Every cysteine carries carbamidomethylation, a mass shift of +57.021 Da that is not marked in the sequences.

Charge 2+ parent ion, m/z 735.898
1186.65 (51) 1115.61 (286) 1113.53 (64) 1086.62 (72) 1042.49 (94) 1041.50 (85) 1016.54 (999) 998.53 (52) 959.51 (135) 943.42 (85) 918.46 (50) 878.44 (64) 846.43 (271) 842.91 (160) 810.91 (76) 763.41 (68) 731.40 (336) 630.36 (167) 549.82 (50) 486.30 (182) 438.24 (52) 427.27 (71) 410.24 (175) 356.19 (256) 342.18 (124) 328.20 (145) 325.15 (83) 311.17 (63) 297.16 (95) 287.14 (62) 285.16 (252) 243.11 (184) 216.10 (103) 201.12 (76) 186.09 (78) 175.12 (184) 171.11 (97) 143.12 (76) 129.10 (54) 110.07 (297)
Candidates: {"IGNAVGLDTPASTVR": 0.99}
Matched intensity: 65%
Bonds covered: 9 of 14
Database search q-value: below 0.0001
Protein match: Cobalamin biosynthesis protein cobN (cobN, Q0RNB0)
Protein positions: 380-394
Protein's organism: Frankia alni
Order taken from the database: I1-G2, P10-V14
Interpreted peaks:
| m/z | ion |
|---|---|
| 143.12 | a2 |
| 171.11 | b2 |
| 175.12 | y1 |
| 186.09 | internal NA |
| 201.12 | internal TV |
| 243.11 | internal GNA |
| 285.16 | b3 |
| 328.20 | a4 |
| 342.18 | internal GNAV |
| 356.19 | b4 |
| 438.24 | b5-NH3 |
| 630.36 | y6 |
| 731.40 | y7 |
| 846.43 | y8 |
| 959.51 | y9 |
| 998.53 | y10-H2O |
| 1016.54 | y10 |
| 1115.61 | y11 |
| 1186.65 | y12 |

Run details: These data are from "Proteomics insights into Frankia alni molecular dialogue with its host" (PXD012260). Biological source: Frankia alni ACN14a. The sample: strain: ACN14a. Protein digestion was performed with trypsin. Spectrometer: Q Exactive.